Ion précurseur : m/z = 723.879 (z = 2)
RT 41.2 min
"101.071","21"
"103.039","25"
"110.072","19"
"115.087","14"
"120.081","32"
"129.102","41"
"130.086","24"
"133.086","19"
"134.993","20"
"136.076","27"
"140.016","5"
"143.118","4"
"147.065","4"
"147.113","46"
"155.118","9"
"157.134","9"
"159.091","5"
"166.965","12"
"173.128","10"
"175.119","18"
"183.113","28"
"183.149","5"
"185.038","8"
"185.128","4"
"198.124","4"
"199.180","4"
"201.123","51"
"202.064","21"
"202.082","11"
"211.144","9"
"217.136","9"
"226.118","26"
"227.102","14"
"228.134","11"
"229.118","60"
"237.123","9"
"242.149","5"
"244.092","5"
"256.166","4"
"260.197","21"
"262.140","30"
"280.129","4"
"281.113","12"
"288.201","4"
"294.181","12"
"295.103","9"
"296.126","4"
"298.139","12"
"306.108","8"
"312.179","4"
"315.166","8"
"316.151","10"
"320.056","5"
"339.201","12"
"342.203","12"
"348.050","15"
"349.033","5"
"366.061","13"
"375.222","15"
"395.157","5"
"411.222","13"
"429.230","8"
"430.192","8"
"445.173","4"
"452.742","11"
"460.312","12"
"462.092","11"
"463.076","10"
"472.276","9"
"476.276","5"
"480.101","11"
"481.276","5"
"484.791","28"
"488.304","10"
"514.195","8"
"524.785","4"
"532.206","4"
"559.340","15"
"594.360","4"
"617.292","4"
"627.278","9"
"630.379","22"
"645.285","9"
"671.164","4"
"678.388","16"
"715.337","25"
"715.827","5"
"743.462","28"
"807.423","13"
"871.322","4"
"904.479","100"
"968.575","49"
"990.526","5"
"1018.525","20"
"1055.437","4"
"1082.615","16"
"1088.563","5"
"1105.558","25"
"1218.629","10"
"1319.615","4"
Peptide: no confident match

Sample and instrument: Protease for the digest: trypsin. The peptides were measured on Q Exactive.